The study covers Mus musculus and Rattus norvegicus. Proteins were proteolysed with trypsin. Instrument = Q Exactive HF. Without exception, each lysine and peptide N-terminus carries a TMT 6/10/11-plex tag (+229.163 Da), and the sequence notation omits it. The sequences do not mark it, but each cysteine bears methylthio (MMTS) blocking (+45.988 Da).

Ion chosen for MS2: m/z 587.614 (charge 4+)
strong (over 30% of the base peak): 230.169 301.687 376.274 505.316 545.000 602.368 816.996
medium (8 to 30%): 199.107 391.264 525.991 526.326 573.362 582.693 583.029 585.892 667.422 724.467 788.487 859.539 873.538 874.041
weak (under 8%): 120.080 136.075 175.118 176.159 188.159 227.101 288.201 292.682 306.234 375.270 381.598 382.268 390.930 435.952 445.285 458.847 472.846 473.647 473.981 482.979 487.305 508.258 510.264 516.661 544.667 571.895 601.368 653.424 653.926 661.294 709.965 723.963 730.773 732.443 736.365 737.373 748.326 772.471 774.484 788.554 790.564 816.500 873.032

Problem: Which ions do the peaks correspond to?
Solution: 376.274: y1 +K, 505.316: y2 +E, 602.368: y3 +P, 301.687: y3^2+, 772.471: y5 +GL, 472.846: b2^2+ +KK, 585.892: b4^2+ +PE, 390.930: b4^3+, 667.422: b5^2+ +Y, 445.285: b5^3+, 723.963: b6^2+ +L, 482.979: b6^3+, 788.487: b7^2+ +E, 525.991: b7^3+, 816.996: b8^2+ +G, 545.000: b8^3+, 873.538: b9^2+ +L, 582.693: b9^3+, 487.305: y2-H2O, 292.682: y3-H2O^2+, 199.107: internal-PE-CO, 227.101: internal-PE, 136.075: Imm-Y, 230.169: intact tag, 391.264: b4^3+ iso1, 526.326: b7^3+ iso1, 583.029: b9^3+ iso1, 724.467: b6^2+ iso1, 874.041: b9^2+ iso1

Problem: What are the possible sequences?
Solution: KKPEYLEGLPEK (firm)

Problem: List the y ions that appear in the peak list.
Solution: y1, y2, y3 and y5.

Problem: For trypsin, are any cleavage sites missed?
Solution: 1 skipped, after K1.

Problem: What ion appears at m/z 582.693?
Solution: The peak at m/z 582.693 is assigned to b9^3+, which represents the first 9 residues (KKPEYLEGL), charge 3+.